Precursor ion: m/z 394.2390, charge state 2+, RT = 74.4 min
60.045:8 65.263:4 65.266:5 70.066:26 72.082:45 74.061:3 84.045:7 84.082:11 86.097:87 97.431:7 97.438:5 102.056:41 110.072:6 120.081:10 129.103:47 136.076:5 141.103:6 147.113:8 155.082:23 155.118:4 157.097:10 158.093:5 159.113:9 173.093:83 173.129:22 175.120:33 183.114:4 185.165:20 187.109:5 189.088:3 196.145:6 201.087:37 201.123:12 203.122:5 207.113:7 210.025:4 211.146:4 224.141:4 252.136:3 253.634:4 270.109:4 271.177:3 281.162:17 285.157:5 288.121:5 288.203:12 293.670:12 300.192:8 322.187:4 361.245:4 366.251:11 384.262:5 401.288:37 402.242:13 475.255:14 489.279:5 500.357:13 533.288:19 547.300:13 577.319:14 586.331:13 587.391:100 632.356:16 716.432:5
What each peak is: y1 (175.120) | y2 (288.203) | y3 (401.288) | y4 (500.357) | y5 (587.391) | y6 (716.432) | b2 (201.087) | b3 (288.121) | y1-NH3 (158.093) | y2-NH3 (271.177) | y3-NH3 (384.262) | b3-H2O (270.109) | a2 (173.093) | SV-CO internal (159.113) | SV internal (187.109) | SVL internal (300.192) | imm S (60.045) | imm V (72.082) | imm E-H2O (84.045) | imm L/I (86.097) | imm E (102.056)
Putative peptide: AESVLLR
Confidence in the match: 99%
Mods: none
Chemical formula: C34H62N10O11
Calculated monoisotopic mass: 786.4600 Da
Mass error: +4.4 ppm
Cleavages seen: 6 of 6
Source protein: DNA polymerase delta catalytic subunit (Pold1, P52431)
Location: 977-983
Observed mass: 786.463 Da

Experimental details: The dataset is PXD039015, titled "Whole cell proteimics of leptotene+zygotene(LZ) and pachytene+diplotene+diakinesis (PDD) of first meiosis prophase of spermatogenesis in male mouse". The biological material was derived from Mus musculus. Cleaved with trypsin. Fragmentation was carried out by HCD, with Q Exactive Plus as the instrument.